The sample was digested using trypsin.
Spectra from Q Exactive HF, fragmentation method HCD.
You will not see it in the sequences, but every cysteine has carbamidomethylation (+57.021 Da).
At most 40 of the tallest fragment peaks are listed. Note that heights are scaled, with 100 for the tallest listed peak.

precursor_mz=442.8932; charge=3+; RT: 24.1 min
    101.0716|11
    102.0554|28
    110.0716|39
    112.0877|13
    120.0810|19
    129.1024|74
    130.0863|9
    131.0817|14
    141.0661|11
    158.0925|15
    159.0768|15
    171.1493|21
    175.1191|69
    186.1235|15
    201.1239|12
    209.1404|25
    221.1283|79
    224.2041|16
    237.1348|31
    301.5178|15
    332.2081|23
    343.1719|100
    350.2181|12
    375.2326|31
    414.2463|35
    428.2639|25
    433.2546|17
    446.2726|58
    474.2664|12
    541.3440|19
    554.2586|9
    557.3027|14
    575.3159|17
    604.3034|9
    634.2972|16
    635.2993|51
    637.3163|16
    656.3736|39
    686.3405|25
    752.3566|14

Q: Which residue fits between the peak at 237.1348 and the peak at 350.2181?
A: Peak-to-peak difference 113.0833; matches leucine or isoleucine (L/I), residue mass 113.0841.

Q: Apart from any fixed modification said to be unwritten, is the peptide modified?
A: No, nothing to report.

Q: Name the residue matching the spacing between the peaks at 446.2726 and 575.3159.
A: Difference 129.0433, in line with glutamate (E) (residue mass 129.0426).

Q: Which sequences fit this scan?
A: HVLTADDEATVR
Confidence: very high

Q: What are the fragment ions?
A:
m/z 175.1191: y1+
m/z 446.2726: y4+
m/z 110.0716: Imm-H
m/z 375.2326: y3+
m/z 237.1348: b2+
m/z 102.0554: Imm-E
m/z 209.1404: a2+
m/z 428.2639: y4-H2O+
m/z 332.2081: b3-H2O+
m/z 433.2546: b4-H2O+
m/z 575.3159: y5+
m/z 158.0925: y1-NH3+
m/z 752.3566: b7+
m/z 557.3027: y5-H2O+
m/z 112.0877: Imm-R-NH3
m/z 350.2181: b3+

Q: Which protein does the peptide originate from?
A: GNAT family N-acetyltransferase (OGH68_24725, A0ABY6IBI6), residues 46 to 57.